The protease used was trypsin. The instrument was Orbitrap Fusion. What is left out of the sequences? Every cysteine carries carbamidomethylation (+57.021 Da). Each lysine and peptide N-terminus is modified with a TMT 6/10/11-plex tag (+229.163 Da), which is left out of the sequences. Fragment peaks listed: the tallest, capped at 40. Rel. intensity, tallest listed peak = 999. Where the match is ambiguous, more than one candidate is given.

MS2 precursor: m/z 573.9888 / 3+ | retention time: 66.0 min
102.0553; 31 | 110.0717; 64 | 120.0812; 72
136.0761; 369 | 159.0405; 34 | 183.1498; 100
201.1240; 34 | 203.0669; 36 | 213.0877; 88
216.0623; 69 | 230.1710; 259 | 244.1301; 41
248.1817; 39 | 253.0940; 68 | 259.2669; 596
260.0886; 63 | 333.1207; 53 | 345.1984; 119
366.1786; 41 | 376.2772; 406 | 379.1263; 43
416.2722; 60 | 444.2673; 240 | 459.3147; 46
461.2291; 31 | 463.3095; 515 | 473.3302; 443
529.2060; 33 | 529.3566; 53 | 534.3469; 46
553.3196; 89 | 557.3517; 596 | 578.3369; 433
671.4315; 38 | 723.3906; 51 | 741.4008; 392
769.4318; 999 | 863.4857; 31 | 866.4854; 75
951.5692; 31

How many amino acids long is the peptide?
Residues: 11.

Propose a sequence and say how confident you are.
DVLPDPIYN[Deamidated]SK 99%

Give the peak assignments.
136.0761: imm(Y)
203.0669: N[Deamidated]S internal
213.0877: PD internal
230.1710: intact tag
345.1984: b1
376.2772: y1
416.2722: a2
444.2673: b2
463.3095: y2
529.3566: a3
557.3517: b3
578.3369: y3
723.3906: y4-H2O
741.4008: y4
769.4318: b5
866.4854: b6

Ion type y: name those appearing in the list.
y1, y2, y3 and y4.